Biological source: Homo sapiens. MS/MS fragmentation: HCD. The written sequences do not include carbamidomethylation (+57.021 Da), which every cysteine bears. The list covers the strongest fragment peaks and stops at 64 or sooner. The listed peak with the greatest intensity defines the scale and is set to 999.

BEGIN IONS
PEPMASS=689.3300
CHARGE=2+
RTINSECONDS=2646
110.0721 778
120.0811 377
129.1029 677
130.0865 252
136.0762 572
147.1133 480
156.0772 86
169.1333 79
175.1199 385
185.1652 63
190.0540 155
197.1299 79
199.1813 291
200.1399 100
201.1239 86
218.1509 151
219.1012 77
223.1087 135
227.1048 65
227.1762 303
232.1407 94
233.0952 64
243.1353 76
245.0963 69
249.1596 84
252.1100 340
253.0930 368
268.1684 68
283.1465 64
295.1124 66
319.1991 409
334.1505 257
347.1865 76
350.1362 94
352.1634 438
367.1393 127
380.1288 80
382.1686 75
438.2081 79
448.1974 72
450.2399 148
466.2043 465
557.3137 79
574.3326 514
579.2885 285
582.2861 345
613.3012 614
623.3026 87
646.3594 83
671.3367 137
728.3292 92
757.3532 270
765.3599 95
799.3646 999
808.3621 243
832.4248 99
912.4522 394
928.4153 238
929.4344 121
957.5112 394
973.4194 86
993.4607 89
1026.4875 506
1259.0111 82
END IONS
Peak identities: y1 147.1133 | y2 218.1509 | y3 319.1991 | y4 450.2399 | y5 613.3012 | y6 728.3292 | y7 799.3646 | y8 912.4522 | y9 1026.4875 | y10(2+) 582.2861 | b3 352.1634 | b4 466.2043 | b5 579.2885 | b7 765.3599 | b8 928.4153 | y1-18 129.1029 | y1-17 130.0865 | y2-18 200.1399 | y2-17 201.1239 | b3-18 334.1505 | b4-18 448.1974 | a4 438.2081 | int. MT 233.0952 | int. HN 252.1100 | int. DH 253.0930 | int. YM 295.1124 | int. ADY 350.1362 | int. DHN 367.1393 | imm(H) 110.0721 | imm(Y) 136.0762
Possible identities:
1. VDHNIADYMTAK: high
Chemical formula: C59H92N16O20S | Monoisotopic mass: 1376.6395 Da | Error: +4.3 ppm | Intensity explained: 65% | From protein: Pre-mRNA-processing-splicing factor 8 (PRPF8, Q6P2Q9) | Residues: 1001-1012 | Neutral mass: 1376.645 Da